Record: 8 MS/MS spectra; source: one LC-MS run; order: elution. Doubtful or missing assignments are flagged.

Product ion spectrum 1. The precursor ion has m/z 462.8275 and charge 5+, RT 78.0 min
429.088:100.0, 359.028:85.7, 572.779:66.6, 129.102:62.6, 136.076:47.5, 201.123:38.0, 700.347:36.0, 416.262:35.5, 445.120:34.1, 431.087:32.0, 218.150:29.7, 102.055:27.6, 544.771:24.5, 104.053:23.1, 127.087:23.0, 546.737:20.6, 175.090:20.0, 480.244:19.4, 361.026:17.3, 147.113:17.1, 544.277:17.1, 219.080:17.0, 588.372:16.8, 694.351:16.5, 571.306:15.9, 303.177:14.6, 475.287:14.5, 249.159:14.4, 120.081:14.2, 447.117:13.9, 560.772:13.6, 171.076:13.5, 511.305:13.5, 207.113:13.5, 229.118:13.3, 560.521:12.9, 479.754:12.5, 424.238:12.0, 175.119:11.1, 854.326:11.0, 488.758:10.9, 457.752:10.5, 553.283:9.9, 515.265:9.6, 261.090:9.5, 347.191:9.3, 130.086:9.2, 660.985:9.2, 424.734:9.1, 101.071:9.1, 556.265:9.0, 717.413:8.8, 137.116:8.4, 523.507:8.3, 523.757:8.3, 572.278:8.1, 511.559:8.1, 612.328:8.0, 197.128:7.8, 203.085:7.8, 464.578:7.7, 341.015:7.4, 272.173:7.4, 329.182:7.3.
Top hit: AMKDEEKMEIQ(+0.98)EMQLKEAK
ID confidence: doubtful, 35%
Could also be: AMKDEEKMELQ(+0.98)EMQLKEAK [doubtful, 35%]; AMKDEEKMEIQEMQ(+0.98)LKEAK [doubtful, 25%]
Peak annotations (best match):
129.102	y1-H2O
201.123	y2-NH3
218.150	y2
102.055	immonium E
544.771	y9-NH3^2
104.053	immonium M
546.737	b9^2
175.090	a2
480.244	y8-NH3^2
147.113	y1
544.277	y9-H2O^2
588.372	y5
475.287	y4
479.754	y8-H2O^2
424.238	y7^2
488.758	y8^2
553.283	y9^2
347.191	y3
130.086	y1-NH3
101.071	immonium Q
203.085	b2
329.182	y3-H2O

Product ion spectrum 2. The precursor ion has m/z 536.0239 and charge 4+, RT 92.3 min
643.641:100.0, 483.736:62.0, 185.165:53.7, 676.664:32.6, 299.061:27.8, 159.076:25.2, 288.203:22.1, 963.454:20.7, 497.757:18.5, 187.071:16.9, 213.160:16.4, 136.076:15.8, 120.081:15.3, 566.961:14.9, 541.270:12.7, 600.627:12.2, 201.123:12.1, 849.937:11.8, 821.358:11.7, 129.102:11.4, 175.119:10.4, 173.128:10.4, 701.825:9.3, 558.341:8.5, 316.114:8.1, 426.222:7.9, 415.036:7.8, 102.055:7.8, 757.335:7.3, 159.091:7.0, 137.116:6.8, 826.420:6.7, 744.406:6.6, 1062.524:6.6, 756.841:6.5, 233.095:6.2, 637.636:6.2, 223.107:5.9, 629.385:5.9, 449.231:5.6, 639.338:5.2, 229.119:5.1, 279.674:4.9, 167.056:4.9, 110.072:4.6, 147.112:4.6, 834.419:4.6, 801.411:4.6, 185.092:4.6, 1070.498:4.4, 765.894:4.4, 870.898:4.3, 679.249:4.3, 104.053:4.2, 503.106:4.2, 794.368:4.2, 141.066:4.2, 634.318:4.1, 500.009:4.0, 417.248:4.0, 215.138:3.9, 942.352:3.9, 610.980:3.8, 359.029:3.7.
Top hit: LVEAIRTNYN(+0.98)DRYDEIR
ID confidence: fairly confident, 90%
Could also be: LVEAIRTN(+0.98)YNDRYDEIR [doubtful, 5%]
Positional isomers that this scan does not fully resolve.
Elemental formula: C92H145N27O32 | Mass error: +5.4 ppm | Share of listed intensity explained: 47%
Peak annotations (best match):
643.641	y15^3
483.736	y7^2
185.165	a2
676.664	y16^3
288.203	y2
213.160	b2
136.076	immonium Y
600.627	y14^3
201.123	VE-CO internal
175.119	y1
426.222	y6^2
102.055	immonium E
229.119	VE internal
417.248	y3

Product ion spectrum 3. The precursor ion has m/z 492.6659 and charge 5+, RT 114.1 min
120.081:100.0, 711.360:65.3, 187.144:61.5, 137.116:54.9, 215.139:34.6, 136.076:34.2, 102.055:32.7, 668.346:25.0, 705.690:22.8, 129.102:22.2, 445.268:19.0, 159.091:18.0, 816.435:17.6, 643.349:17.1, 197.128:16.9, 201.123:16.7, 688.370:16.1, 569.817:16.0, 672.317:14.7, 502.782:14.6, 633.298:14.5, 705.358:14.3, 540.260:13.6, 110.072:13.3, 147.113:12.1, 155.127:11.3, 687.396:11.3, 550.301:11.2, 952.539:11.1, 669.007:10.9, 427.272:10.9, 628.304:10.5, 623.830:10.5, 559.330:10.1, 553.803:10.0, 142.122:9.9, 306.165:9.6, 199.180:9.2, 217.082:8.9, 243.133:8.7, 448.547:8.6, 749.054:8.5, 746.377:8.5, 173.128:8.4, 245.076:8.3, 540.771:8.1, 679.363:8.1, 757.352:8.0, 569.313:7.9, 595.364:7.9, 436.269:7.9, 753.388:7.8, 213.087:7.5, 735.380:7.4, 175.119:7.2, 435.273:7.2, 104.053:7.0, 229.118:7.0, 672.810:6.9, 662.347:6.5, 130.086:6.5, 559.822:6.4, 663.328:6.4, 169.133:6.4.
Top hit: LTLENRDLEEELDMKDRVIK
ID confidence: fairly confident, 90%
Could also be: nothing close
Elemental formula: C104H179N29O37S | Mass error: +7.9 ppm | Share of listed intensity explained: 34%
Peak annotations:
711.360	y17^3
187.144	a2
215.139	b2
102.055	immonium E
668.346	y16^3
129.102	y1-H2O
445.268	y7^2
197.128	b2-H2O
688.370	y11^2
502.782	y8^2
147.113	y1
749.054	y18^3
679.363	y11-H2O^2
104.053	immonium M
130.086	y1-NH3

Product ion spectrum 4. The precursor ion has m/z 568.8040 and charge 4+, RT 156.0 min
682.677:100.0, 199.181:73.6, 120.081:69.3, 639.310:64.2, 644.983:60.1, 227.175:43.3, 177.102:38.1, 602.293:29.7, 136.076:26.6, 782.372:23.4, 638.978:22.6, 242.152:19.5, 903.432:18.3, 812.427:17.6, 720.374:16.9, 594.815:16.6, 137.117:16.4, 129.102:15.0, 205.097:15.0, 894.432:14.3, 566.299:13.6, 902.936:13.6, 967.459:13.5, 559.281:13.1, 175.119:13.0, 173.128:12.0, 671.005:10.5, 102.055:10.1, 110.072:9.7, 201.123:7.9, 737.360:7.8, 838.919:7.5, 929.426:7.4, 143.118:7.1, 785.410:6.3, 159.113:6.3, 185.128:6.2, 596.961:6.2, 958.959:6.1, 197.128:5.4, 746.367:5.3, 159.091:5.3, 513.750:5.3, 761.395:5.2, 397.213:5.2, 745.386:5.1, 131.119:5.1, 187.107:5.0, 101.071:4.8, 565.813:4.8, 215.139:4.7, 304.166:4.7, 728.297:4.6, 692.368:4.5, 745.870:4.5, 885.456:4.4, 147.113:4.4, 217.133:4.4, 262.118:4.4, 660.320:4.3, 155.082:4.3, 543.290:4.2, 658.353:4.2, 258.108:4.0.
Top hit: LLIQESVWDEAMRRLQER
ID confidence: fairly confident, 90%
Could also be: nothing close
Elemental formula: C98H162N30O30S | Mass error: +3.3 ppm | Share of listed intensity explained: 47%
Peak annotations:
682.677	y16^3
199.181	a2
644.983	y15^3
227.175	b2
602.293	y14^3
242.152	IQ internal
903.432	y14^2 iso1
720.374	y17^3
594.815	y9^2
894.432	y14-NH3^2
902.936	y14^2
559.281	y13^3
175.119	y1
102.055	immonium E
159.113	SV-CO internal
159.091	immonium W
187.107	SV internal
101.071	immonium Q
304.166	y2
258.108	QE internal

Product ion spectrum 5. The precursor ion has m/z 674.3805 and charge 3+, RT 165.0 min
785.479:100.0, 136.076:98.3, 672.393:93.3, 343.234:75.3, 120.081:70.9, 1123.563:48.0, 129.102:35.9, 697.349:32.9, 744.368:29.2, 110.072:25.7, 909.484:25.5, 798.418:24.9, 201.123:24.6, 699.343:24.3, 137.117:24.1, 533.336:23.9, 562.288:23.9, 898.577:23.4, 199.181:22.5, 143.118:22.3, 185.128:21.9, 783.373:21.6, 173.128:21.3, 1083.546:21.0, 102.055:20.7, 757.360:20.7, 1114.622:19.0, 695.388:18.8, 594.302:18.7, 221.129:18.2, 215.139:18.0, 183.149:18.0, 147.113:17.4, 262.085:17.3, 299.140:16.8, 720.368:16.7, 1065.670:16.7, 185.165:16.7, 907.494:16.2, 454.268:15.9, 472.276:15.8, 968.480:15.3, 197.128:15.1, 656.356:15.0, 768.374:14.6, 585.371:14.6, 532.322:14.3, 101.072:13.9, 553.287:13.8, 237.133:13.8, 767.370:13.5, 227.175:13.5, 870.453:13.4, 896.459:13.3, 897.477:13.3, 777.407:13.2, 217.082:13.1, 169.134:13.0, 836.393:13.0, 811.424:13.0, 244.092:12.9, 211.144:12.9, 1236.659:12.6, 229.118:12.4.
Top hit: YYKEIPLSEILSLEPVK
ID confidence: confident, 99%
Could also be: nothing close
Elemental formula: C96H153N19O28 | Mass error: +3.2 ppm | Share of listed intensity explained: 53%
Peak annotations:
785.479	y7
136.076	immonium Y
672.393	y6
343.234	y3
1123.563	b9
129.102	y1-H2O
697.349	b5
201.123	LS internal
562.288	b9^2
199.181	IL-CO internal
173.128	LS-CO internal
102.055	immonium E
1114.622	y10
183.149	IP-CO internal
147.113	y1
299.140	a2
907.494	b7
454.268	y4-H2O
472.276	y4
197.128	PV internal
585.371	y5
553.287	b9-H2O^2
227.175	IL internal
217.082	SE internal
169.134	PV-CO internal
211.144	IP internal
1236.659	b10

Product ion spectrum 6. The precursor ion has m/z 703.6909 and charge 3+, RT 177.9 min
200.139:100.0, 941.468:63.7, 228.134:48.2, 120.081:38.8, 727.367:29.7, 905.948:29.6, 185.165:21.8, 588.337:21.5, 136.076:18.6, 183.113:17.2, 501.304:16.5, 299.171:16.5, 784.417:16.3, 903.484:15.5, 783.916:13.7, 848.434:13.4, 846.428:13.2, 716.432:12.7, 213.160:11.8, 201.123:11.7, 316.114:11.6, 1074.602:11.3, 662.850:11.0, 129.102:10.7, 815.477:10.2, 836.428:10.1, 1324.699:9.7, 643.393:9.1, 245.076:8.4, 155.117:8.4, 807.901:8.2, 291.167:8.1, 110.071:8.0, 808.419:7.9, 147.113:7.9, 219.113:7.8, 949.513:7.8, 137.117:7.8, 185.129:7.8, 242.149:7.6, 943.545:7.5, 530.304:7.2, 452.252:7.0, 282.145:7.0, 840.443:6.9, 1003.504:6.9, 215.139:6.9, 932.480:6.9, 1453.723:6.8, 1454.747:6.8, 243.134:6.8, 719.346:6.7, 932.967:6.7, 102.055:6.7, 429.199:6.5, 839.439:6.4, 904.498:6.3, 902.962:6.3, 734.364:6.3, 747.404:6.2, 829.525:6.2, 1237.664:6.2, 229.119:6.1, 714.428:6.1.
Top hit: NLADEIESYMNLKSPLGSK
ID confidence: confident, 99%
Could also be: nothing close
Elemental formula: C91H149N23O32S | Mass error: +2.3 ppm | Share of listed intensity explained: 65%
Peak annotations:
200.139	a2
941.468	y17^2
228.134	b2
727.367	y13^2
905.948	y16^2
588.337	y6
136.076	immonium Y
501.304	y5
299.171	b3
784.417	y14^2 iso1
783.916	y14^2
848.434	y15^2
716.432	y7
316.114	ADE internal
1074.602	y10
662.850	y12^2
129.102	y1-H2O
1324.699	y12
245.076	DE internal
291.167	y3
147.113	y1
185.129	LA internal
242.149	y5-H2O^2
943.545	y9
282.145	b3-NH3
215.139	EI-CO internal
1453.723	y13
243.134	EI internal
932.967	y17-NH3^2
102.055	immonium E
429.199	LADE internal
839.439	y15-H2O^2
829.525	y8
1237.664	y11

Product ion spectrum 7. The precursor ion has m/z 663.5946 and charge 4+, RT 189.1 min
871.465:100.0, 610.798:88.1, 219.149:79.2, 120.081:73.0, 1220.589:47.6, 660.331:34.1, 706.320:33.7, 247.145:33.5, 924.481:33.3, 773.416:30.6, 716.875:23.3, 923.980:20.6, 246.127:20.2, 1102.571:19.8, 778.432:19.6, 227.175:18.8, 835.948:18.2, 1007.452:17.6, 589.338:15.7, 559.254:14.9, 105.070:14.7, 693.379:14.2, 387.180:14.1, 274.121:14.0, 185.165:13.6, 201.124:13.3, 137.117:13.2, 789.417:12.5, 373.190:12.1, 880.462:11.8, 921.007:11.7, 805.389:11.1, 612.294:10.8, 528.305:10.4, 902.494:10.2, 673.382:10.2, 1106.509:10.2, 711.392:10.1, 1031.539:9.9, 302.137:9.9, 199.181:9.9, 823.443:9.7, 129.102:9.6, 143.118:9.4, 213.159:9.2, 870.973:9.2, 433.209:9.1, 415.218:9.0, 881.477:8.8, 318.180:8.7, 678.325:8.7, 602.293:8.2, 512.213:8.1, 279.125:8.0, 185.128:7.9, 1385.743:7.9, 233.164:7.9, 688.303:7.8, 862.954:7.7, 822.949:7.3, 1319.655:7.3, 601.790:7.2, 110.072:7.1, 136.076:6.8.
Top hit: C(+57.02)LVGEFVSDVLLVPEKC(+57.02)QFFHK
ID confidence: confident, 99%
Could also be: nothing close
Elemental formula: C122H187N29O33S2 | Mass error: +7.7 ppm | Share of listed intensity explained: 74%
Peak annotations:
871.465	y14-H2O^2
610.798	y9^2
219.149	FV-CO internal
120.081	immonium F
1220.589	y9
660.331	y10^2
706.320	b6
247.145	FV internal
924.481	y15^2 iso1
773.416	y12^2
716.875	y11^2
923.980	y15^2
246.127	a2
1102.571	y18-H2O^2
227.175	LL internal
1007.452	b9
559.254	b5
274.121	b2
185.165	LV-CO internal
373.190	b3
880.462	y14^2
805.389	b7
1106.509	b10
302.137	VSD internal
199.181	LL-CO internal
823.443	y13^2 iso1
129.102	y1-H2O
213.159	LV internal
433.209	VGEF internal
415.218	SDVL internal
678.325	a6
602.293	y9-H2O^2 iso1
822.949	y13^2
1319.655	y10
601.790	y9-H2O^2
110.072	immonium H

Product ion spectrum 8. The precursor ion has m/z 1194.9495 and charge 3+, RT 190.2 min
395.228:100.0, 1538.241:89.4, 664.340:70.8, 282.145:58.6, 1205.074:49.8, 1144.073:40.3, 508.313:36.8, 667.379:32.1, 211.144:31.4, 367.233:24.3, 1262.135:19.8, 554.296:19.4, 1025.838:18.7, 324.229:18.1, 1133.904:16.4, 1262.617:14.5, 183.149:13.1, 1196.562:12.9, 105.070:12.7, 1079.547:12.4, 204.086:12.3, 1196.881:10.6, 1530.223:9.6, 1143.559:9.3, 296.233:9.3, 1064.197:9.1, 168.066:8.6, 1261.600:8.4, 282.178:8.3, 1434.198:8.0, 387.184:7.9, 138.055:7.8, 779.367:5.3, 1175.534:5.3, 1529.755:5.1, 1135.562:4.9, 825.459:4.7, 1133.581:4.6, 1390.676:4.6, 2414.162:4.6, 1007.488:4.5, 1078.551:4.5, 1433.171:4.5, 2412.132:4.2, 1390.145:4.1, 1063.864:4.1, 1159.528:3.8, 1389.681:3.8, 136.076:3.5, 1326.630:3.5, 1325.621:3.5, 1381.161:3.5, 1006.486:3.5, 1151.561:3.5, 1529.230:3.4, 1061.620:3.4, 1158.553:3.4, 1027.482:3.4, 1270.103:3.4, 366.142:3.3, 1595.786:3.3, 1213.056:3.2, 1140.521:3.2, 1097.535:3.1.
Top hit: (+42.01)-AAPLIPLSQQIPTGNSLYESYYKQVDPAYTGR
ID confidence: fairly confident, 90%
Could also be: nothing close
Elemental formula: C163H248N40O51 | Mass error: +6.3 ppm | Share of listed intensity explained: 66%
Peak annotations:
395.228	b4
1538.241	y27^2
664.340	y6
282.145	b3
1205.074	y21^2
508.313	b5
667.379	PLSQQI internal
211.144	PL internal
367.233	a4
554.296	PLSQQ internal
324.229	PLI internal
183.149	PL-CO internal
1196.562	y21-NH3^2
1261.600	y22^2
779.367	y7
1529.755	y13-H2O
1133.581	y30^3
1433.171	y25^2
1389.681	y24^2
136.076	immonium Y
1325.621	y23^2
1381.161	y24-NH3^2
1006.486	y9
1529.230	y27-H2O^2
1061.620	b10

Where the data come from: Sample source (organism): Homo sapiens. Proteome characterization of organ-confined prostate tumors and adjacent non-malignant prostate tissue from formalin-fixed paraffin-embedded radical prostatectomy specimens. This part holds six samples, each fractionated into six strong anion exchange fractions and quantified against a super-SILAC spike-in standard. Sample conditions: material: prostate tissue, FFPE radical prostatectomy; extract: whole cell protein extract, FASP digest; method: super-SILAC spike-in, SAX fractionation, Q Exactive. The digest was prepared with trypsin. Fragment ions were generated by HCD.